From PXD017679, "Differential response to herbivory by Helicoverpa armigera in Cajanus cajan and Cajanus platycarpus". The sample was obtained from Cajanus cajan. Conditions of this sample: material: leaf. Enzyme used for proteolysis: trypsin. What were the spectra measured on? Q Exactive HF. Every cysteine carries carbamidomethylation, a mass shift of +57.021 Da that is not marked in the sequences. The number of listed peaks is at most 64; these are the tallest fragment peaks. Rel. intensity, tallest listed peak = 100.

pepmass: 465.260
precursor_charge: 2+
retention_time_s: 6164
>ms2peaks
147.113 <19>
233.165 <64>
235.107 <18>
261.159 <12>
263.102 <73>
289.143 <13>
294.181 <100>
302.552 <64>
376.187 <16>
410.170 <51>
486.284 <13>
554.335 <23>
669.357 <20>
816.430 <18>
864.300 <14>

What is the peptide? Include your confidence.
1) LFDFIFK, 0.99

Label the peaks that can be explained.
- y1, 147.113
- y2, 294.181
- y4, 554.335
- y5, 669.357
- y6, 816.430
- b2, 261.159
- b3, 376.187
- a2, 233.165
- int(FD-CO), 235.107
- int(FD), 263.102
- int(FDF), 410.170

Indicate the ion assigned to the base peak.
You are looking at y2 at m/z 294.181, which corresponds to the last 2 residues (FK), charge 1+.

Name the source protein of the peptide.
Protoporphyrinogen oxidase (KK1_023546, A0A151T226), residues 221 to 227.

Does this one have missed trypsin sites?
None present.

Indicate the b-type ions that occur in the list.
b2 and b3.